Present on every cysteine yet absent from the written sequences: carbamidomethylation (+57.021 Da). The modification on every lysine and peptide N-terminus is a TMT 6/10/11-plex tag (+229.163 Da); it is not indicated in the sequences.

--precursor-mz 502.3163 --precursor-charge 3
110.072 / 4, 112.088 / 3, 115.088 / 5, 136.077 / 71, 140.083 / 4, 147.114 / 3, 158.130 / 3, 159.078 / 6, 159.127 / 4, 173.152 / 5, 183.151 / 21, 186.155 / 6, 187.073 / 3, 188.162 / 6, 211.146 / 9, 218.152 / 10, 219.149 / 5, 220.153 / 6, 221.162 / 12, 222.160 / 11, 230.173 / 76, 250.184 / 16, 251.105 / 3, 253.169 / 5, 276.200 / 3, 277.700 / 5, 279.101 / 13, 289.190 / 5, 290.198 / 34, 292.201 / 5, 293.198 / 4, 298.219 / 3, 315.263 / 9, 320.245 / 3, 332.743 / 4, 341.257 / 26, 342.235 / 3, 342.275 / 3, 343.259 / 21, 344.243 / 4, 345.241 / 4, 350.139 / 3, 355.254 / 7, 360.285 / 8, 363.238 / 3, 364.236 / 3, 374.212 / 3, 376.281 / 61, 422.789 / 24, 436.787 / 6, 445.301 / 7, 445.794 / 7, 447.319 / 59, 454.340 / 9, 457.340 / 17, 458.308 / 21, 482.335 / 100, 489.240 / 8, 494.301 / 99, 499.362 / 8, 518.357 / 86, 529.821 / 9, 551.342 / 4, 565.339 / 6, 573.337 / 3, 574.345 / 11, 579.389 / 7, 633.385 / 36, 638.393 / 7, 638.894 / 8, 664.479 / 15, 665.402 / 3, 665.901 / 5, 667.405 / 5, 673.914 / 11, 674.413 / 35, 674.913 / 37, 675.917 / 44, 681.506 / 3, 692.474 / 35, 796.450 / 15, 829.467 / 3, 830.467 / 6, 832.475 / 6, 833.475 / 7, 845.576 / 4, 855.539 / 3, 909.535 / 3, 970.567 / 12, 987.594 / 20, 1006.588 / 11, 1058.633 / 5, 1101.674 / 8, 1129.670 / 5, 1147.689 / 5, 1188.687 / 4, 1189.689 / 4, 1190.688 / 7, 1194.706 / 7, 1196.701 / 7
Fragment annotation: 376.281 y1 | 447.319 y2 | 518.357 y3 | 633.385 y4 | 796.450 y5 | 909.535 y6 | 1006.588 y7 | 343.259 b1 | 499.362 b2 | 250.184 b2++ | 355.254 b4++ | 436.787 b5++ | 987.594 b6 | 494.301 b6++ | 1058.633 b7 | 529.821 b7++ | 1129.670 b8 | 565.339 b8++ | 573.337 y8-NH3++ | 482.335 b2-NH3 | 579.389 b3-NH3 | 290.198 b3-NH3++ | 692.474 b4-NH3 | 855.539 b5-NH3 | 970.567 b6-NH3 | 315.263 a1 | 1101.674 a8 | 159.078 int. DA-CO | 183.151 int. PL-CO | 187.073 int. DA | 211.146 int. PL | 251.105 int. YD-CO | 279.101 int. YD | 350.139 int. YDA | 374.212 int. PLY | 489.240 int. PLYD | 112.088 imm(R-NH3) | 136.077 imm(Y) | 230.173 cleaved tag
Peptide call: LRPLYDAAK (99%)
Elemental formula: C64[13C]8H119N15[15N]2O17
Monoisotopic mass: 1503.9179 Da
Precursor error: +6.1 ppm
Backbone bonds with an ion: 8 of 8
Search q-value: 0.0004
Source protein: Aldehyde oxidase and xanthine dehydrogenase molybdopterin binding (Dhaf_3146, B8G1B6)
Residues: 593-601
Taxon: Desulfitobacterium hafniense
Observed mass: 1503.927 Da
Residues the ladder does not order: none

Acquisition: Sample: Desulfitobacterium hafniense DCB-2. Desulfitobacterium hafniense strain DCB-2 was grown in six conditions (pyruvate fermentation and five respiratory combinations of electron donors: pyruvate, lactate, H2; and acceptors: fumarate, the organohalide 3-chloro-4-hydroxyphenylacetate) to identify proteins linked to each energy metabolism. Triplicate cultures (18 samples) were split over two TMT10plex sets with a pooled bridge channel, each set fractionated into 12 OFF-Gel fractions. Conditions of this sample: strain: DCB-2; material: cells; extract: OFF-Gel peptide fraction; fraction: 12. Protease: trypsin. Run on Orbitrap Fusion Lumos, fragmented with HCD.